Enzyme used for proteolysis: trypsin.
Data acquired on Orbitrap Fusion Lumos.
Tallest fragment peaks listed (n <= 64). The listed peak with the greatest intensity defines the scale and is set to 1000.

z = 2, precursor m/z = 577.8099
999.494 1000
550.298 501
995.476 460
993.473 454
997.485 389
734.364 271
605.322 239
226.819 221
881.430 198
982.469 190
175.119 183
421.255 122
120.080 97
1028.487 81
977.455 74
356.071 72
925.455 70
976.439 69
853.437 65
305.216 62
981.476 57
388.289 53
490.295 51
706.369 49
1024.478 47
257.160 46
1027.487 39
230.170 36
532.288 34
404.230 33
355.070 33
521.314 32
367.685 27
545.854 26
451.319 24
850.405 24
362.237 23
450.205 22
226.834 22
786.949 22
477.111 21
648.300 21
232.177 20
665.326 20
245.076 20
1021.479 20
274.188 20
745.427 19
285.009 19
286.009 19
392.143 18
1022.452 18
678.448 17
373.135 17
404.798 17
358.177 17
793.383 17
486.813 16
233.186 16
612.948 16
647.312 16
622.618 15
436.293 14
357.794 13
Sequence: [TMTpro]-GQDEFVR
ID confidence: 99%
Modified residues: a TMTpro tag on the N-terminus
Formula: C44[13C]7H80N12[15N]2O16
Explained intensity: 35%
Bond coverage: 6 of 6
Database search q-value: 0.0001
Residues whose order the peaks leave open: none
Peaks accounted for: 120.080 (F immonium), 175.119 (y1), 257.160 (y2-NH3), 274.188 (y2), 305.216 (tag ion), 362.237 (b1), 373.135 (int QDE), 392.143 (int DEF), 404.230 (y3-NH3), 421.255 (y3), 490.295 (b2), 532.288 (y4-H2O), 550.298 (y4), 605.322 (b3), 647.312 (y5-H2O), 648.300 (y5-NH3), 665.326 (y5), 706.369 (a4), 734.364 (b4), 793.383 (y6), 853.437 (a5), 881.430 (b5)